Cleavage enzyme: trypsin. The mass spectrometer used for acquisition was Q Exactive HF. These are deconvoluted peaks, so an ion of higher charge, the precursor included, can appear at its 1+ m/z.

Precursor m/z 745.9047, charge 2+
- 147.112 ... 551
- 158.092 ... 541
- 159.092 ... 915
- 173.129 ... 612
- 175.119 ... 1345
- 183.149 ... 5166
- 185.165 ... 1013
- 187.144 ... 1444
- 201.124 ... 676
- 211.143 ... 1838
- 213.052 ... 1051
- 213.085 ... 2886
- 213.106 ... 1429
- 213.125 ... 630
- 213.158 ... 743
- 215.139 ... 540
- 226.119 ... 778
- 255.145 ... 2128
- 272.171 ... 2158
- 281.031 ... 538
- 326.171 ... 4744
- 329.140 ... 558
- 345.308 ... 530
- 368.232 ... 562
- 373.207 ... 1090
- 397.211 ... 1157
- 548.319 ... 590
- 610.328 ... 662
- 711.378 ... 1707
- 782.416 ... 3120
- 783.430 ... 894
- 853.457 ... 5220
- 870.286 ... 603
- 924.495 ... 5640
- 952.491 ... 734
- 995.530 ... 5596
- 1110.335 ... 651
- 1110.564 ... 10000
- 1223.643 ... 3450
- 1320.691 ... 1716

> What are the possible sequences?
{"GIPLDAAAAYYLPR": 0.99}

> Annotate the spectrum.
1110.564 y10; 924.495 y8; 995.530 y9; 853.457 y7; 183.149 internal IP-28; 326.171 internal PLD; 1223.643 y11; 782.416 y6; 272.171 y2; 255.145 y2-17; 211.143 internal IP; 1320.691 y12; 711.378 y5; 175.119 y1; 397.211 internal PLDA; 548.319 y4; 368.232 y3-17; 158.092 y1-17